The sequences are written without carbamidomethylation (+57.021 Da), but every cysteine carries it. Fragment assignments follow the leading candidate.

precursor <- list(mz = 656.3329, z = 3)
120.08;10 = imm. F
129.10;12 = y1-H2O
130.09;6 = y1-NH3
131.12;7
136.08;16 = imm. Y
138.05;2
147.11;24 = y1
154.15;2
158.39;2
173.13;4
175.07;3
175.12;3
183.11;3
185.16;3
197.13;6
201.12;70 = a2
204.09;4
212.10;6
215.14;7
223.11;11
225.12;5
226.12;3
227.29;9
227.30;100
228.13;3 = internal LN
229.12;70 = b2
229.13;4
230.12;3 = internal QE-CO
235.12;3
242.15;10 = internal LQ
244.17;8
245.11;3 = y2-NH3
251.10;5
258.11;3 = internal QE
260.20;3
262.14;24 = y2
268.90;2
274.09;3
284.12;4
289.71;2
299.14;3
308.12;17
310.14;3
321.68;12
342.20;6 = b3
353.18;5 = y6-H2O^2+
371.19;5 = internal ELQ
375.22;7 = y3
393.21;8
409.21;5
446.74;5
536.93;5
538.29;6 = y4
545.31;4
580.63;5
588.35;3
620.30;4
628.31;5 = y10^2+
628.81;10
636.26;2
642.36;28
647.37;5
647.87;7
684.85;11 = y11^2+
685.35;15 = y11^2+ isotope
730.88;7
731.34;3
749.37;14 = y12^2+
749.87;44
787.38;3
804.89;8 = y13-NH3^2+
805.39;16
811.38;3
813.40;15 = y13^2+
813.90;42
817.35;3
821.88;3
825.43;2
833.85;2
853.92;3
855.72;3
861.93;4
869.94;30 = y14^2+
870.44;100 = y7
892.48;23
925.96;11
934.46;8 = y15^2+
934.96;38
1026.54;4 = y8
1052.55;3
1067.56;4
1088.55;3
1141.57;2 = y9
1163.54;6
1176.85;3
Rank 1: VELQELNDRFANYIDK 0.99
PTMs: none; Formula: C87H135N23O29; Intensity explained: 46%; Bond coverage: 13 of 15; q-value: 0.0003; Neutral mass: 1965.977 Da

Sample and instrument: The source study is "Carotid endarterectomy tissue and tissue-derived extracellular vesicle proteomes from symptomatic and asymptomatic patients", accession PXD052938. Material from Homo sapiens was analysed. Peptides were generated by digestion with trypsin. Mass spectrometer: Orbitrap Exploris 480. Fragmentation method: HCD.